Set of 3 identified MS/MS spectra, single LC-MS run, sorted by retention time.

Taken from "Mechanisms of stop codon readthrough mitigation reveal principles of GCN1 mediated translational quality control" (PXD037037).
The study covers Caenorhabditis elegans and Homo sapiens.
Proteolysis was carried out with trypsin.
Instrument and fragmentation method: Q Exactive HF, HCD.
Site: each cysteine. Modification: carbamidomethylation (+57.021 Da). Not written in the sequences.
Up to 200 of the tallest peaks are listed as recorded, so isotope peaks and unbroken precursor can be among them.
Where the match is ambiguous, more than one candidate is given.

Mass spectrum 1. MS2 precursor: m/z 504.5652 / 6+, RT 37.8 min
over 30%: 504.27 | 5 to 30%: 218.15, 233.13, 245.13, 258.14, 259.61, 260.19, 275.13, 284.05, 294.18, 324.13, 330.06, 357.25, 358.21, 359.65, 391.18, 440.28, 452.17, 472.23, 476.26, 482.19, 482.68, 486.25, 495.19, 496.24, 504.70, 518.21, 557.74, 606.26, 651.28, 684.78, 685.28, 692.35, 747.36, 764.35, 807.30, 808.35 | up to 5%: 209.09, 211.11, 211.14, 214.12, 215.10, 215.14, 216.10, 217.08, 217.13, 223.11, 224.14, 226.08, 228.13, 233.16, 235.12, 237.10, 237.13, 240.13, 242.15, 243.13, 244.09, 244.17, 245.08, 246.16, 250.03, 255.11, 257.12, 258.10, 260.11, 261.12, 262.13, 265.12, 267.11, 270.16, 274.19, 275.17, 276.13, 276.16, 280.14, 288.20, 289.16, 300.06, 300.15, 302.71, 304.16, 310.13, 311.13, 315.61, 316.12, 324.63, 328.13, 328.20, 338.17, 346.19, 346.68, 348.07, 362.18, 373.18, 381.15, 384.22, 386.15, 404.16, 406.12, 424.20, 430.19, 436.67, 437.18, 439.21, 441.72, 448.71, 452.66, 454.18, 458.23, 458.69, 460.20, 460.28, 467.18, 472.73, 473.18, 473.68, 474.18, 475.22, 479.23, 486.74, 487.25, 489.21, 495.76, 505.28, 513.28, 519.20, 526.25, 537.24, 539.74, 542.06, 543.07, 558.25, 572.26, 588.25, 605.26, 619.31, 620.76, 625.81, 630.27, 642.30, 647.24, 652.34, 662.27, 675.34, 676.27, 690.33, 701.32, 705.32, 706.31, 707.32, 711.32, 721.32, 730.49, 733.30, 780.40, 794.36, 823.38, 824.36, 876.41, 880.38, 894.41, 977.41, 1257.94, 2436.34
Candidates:
1. HHENEAGDAAHAQIIESPHHENASYEK as its M+1 isotope (very strong, 99%)
Formula: C127H185N41O46 | Backbone bonds with an ion: 14 of 26 | Protein match: KH domain-containing protein akap-1 (akap-1, Q09285) | Residues: 462-488 | Organism: Caenorhabditis elegans
Interpreted peaks:
| m/z | ion |
|---|---|
| 276.16 | y2 |
| 439.21 | y3 |
| 526.25 | y4 |
| 711.32 | y6 |
| 977.41 | y8 |
| 489.21 | y8++ |
| 557.74 | y9++ |
| 606.26 | y10++ |
| 275.13 | b2 |
| 404.16 | b3 |
| 518.21 | b4 |
| 259.61 | b4++ |
| 647.24 | b5 |
| 324.13 | b5++ |
| 359.65 | b6++ |
| 620.76 | b12++ |
| 684.78 | b13++ |
| 258.14 | y2-H2O |
| 211.11 | y3-H2O++ |
| 705.32 | y12-H2O++ |
| 386.15 | b3-H2O |
| 315.61 | b5-NH3++ |
| 676.27 | b13-NH3++ |
| 244.09 | internal AGD |
| 280.14 | internal AAH |
| 381.15 | internal HEN |
| 260.11 | b4++ isotope |
| 276.13 | b2 isotope |
| 316.12 | b5-NH3++ isotope |
| 324.63 | b5++ isotope |
| 558.25 | y9++ isotope |
| 685.28 | b13++ isotope |

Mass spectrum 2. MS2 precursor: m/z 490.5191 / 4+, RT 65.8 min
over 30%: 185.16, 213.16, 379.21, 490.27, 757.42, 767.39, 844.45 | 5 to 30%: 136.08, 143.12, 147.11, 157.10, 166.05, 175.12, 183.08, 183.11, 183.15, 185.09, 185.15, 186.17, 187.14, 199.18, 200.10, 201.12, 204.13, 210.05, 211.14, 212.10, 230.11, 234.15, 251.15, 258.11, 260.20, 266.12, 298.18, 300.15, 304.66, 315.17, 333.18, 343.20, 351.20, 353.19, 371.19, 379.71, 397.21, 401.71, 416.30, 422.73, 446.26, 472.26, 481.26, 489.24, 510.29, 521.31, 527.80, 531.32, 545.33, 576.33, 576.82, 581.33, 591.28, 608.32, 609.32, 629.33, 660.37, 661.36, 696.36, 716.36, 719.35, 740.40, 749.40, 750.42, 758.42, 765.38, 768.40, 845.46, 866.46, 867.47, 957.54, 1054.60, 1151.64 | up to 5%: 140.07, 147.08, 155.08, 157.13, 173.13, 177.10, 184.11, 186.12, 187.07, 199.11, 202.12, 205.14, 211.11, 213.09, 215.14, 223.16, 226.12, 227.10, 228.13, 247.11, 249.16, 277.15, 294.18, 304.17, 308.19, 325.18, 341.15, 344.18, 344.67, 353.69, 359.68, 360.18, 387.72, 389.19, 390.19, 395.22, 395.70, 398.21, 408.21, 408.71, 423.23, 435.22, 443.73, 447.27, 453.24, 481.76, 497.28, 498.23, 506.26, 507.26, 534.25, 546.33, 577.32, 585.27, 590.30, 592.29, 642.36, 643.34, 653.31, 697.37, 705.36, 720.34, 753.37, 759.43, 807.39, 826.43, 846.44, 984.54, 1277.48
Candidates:
1. AQTQLHQPPISPEDRLK as its M+1 isotope (very strong, 99%)
Formula: C85H140N26O27 | Backbone bonds with an ion: 11 of 16 | Protein match: Copper transport protein (CELE_Y58A7A.1, D6RYD3) | Residues: 83-99 | Organism: Caenorhabditis elegans
Interpreted peaks:
| m/z | ion |
|---|---|
| 147.11 | y1 |
| 260.20 | y2 |
| 416.30 | y3 |
| 531.32 | y4 |
| 660.37 | y5 |
| 757.42 | y6 |
| 379.21 | y6++ |
| 844.45 | y7 |
| 422.73 | y7++ |
| 957.54 | y8 |
| 1054.60 | y9 |
| 527.80 | y9++ |
| 1151.64 | y10 |
| 576.33 | y10++ |
| 200.10 | b2 |
| 642.36 | y5-H2O |
| 643.34 | y5-NH3 |
| 740.40 | y6-NH3 |
| 183.08 | b2-NH3 |
| 395.70 | b7-NH3++ |
| 443.73 | b8-H2O++ |
| 705.36 | b13-H2O++ |
| 490.27 | precursor++++ |
| 298.18 | internal PIS |
| 325.18 | internal TQL-H2O |
| 343.20 | internal TQL |
| 498.23 | internal PEDR |
| 379.71 | y6++ isotope |
| 845.46 | y7 isotope |

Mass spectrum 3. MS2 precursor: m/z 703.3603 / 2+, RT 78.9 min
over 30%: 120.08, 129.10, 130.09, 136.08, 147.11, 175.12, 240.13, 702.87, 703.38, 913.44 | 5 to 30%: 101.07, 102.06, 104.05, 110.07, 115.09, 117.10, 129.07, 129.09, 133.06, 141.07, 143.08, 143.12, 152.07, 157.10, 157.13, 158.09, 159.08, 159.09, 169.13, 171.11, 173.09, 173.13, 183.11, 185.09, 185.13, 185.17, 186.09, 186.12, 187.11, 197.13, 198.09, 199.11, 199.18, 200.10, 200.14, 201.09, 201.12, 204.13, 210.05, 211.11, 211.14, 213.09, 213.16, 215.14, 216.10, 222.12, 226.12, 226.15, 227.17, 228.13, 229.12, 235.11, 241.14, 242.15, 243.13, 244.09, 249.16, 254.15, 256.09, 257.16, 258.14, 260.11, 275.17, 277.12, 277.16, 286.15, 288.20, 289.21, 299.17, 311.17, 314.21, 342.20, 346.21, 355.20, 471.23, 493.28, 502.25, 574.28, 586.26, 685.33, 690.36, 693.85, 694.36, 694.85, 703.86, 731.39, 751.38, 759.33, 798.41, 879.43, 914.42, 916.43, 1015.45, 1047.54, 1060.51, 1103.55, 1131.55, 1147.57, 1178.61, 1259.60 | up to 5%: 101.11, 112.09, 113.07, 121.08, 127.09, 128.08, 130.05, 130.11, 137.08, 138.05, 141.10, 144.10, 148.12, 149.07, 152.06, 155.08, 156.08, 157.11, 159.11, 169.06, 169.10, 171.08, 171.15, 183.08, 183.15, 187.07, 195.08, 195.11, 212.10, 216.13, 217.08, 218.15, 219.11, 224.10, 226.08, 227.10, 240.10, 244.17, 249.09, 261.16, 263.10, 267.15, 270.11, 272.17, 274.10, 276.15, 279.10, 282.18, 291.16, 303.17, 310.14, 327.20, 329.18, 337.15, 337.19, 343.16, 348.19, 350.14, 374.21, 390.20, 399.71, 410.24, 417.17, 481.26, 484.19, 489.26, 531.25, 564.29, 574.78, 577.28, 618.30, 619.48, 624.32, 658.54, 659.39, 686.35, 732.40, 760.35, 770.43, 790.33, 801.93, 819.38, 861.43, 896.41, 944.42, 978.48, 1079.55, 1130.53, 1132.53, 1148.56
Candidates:
1. RAGAN(deam)DVLDFAQK (strong, 90%)
Formula: C60H96N18O21 | Precursor mass error: +4.5 ppm | Backbone bonds with an ion: 8 of 12 | Protein match: Lipoprotein (C01G6.3, Q17572) | Residues: 149-161 | Organism: Caenorhabditis elegans
Interpreted peaks:
| m/z | ion |
|---|---|
| 147.11 | y1 |
| 275.17 | y2 |
| 346.21 | y3 |
| 493.28 | y4 |
| 471.23 | b5 |
| 586.26 | b6 |
| 685.33 | b7 |
| 343.16 | b7++ |
| 798.41 | b8 |
| 399.71 | b8++ |
| 913.44 | b9 |
| 1060.51 | b10 |
| 1131.55 | b11 |
| 1259.60 | b12 |
| 129.10 | y1-H2O |
| 130.09 | y1-NH3 |
| 257.16 | y2-H2O |
| 258.14 | y2-NH3 |
| 329.18 | y3-NH3 |
| 1103.55 | y10-H2O |
| 896.41 | b9-NH3 |
| 694.85 | precursor-NH3++ |
| 200.10 | internal AGA |
| 244.09 | internal GAN(deam) |
| 101.07 | immonium Q |
| 101.11 | immonium K |
| 112.09 | immonium R-NH3 |
| 120.08 | immonium F |
| 121.08 | immonium F isotope |
| 130.11 | y1-H2O isotope |
| 148.12 | y1 isotope |